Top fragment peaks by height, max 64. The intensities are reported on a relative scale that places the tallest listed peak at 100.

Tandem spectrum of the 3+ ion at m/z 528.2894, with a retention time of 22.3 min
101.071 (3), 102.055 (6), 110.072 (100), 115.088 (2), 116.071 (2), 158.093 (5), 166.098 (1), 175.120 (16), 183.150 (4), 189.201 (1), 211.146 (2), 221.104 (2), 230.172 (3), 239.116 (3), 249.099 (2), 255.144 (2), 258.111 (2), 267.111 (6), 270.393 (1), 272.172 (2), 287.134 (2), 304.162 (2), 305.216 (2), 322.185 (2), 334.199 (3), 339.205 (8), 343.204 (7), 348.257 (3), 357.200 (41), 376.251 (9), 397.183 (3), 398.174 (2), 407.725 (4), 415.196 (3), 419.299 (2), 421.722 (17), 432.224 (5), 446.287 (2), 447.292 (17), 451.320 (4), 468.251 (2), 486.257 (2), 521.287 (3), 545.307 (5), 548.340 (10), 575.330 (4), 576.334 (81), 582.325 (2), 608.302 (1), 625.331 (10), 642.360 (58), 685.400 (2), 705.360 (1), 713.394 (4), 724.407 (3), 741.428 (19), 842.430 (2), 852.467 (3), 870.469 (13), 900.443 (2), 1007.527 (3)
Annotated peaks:
ion	m/z
y(1)+	175.12
y(2)+	304.16
y(3)+	432.22
y(4)+	545.31
y(5)+	642.36
y(6)+	741.43
y(7)+	870.47
y(8)+	1007.53
b(1)+	376.25
b(2)+	447.29
b(3)+	576.33
b(4)+	713.39
b(4)++	357.20
b(5)+	842.43
b(5)++	421.72
y(1)-NH3+	158.09
y(2)-NH3+	287.13
y(3)-NH3+	415.20
y(5)-NH3+	625.33
y(6)-NH3+	724.41
y(7)-H2O+	852.47
a(1)+	348.26
a(2)+	419.30
a(3)+	548.34
a(4)+	685.40
int PL-CO	183.15
int PL	211.15
int EH-CO	239.12
int EH-H2O	249.10
int QE	258.11
int EH	267.11
int PLQ	339.21
Imm-Q	101.07
Imm-E	102.06
Imm-H	110.07
intact tag	305.22
Best match: [TMTpro]-AAEHEVPLQER, 0.99
Theoretical neutral mass: 1581.8436 Da
Precursor mass error: +1.8 ppm
Explained intensity: 89%
Cleavages seen: 10 of 10
Taxon: Mus musculus
Precursor neutral mass: 1581.846 Da
Order not shown by the fragments: none

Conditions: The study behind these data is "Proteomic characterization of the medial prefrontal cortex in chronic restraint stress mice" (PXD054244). Sample source (organism): Mus musculus. Sample conditions: material: medial prefrontal cortex. The proteins were cleaved with trypsin. Note that the instrument was Orbitrap Fusion Lumos.